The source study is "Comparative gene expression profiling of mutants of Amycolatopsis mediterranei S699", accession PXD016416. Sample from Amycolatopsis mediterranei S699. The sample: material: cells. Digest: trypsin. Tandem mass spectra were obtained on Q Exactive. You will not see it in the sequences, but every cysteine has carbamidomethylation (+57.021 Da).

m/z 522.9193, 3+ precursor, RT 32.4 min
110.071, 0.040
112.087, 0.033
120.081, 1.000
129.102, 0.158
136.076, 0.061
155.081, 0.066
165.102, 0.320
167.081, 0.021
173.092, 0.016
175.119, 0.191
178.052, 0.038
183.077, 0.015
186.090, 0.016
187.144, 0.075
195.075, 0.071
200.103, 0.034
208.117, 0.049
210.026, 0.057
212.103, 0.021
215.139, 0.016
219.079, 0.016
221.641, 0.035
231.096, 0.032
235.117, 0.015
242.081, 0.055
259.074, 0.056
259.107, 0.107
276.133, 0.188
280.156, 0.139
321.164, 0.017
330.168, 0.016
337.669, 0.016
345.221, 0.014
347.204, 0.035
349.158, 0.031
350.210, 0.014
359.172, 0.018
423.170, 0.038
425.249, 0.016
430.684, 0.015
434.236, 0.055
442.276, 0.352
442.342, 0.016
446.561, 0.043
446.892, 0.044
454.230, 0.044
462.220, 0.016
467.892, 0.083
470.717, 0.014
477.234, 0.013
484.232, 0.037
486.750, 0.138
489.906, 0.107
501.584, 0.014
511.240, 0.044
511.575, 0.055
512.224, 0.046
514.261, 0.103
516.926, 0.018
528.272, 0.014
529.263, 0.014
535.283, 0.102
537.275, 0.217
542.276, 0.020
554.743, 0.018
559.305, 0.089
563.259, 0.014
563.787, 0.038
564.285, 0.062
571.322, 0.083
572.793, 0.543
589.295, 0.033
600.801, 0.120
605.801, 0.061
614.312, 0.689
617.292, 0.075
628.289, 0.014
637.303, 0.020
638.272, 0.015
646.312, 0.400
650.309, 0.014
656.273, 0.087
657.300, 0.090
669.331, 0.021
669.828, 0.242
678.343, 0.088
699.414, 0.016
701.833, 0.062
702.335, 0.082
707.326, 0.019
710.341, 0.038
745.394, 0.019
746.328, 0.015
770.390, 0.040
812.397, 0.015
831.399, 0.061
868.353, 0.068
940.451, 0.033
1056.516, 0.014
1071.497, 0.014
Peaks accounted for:
120.081  immonium F
614.312  y11-CH4SO(2+)
572.793  y10(2+)
646.312  y11(2+)
537.275  y9(2+)
175.119  y1
276.133  b2
280.156  y4(2+)
486.750  y8(2+)
259.107  b2-NH3
657.300  y5-NH3
559.305  y4
678.343  y12-CH4SO(2+)
702.335  y12-NH3(2+) iso1
155.081  int. AT-H2O
701.833  y12-NH3(2+)
564.285  y10-NH3(2+)
770.390  y6-NH3
710.341  y12(2+)
563.787  y10-H2O(2+)
423.170  b3
112.087  immonium R-NH3
542.276  y4-NH3
637.303  y11-H2O(2+)
359.172  b3-CH4SO
219.079  int. M(ox)A
337.669  y5(2+)
173.092  int. AT
501.584  prec-CH4SO(3+)
528.272  y9-H2O(2+)
1056.516  y9-NH3
Best match: FQM(ox)ATGQLDNNRR
Certainty: 0.99
Runners-up: none
Modifications: oxidation on M3
Chemical formula: C63H103N23O22S
Precursor error: -0.5 ppm
Matched intensity: 55%
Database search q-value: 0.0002
Residues the ladder does not order: G6-L8, N10-R12